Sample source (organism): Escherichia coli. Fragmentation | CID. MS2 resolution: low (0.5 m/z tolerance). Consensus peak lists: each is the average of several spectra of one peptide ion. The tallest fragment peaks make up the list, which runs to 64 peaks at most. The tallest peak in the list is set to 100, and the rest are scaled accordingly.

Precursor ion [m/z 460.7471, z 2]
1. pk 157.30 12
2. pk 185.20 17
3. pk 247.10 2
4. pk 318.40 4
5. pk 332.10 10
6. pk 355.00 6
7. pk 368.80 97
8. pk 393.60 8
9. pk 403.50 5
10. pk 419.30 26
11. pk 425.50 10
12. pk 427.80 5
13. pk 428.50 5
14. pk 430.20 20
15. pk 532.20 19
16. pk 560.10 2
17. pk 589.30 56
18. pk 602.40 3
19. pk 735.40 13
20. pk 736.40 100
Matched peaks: 419.30 y4, 532.20 y5 +L, 589.30 y6 +G, 736.40 y7 +M(ox), 368.80 y7^2, 185.20 b2 +LA, 332.10 b3 +M(ox), 157.30 a2
Interpretation: LAM(ox)GLNASK
Probability: 99%
Lower-ranked matches: none in contention
PTMs: oxidation on M3 | Bond coverage: 4 of 8 | Taxon: Escherichia coli | Order not shown by the fragments: L1-A2, N6-K9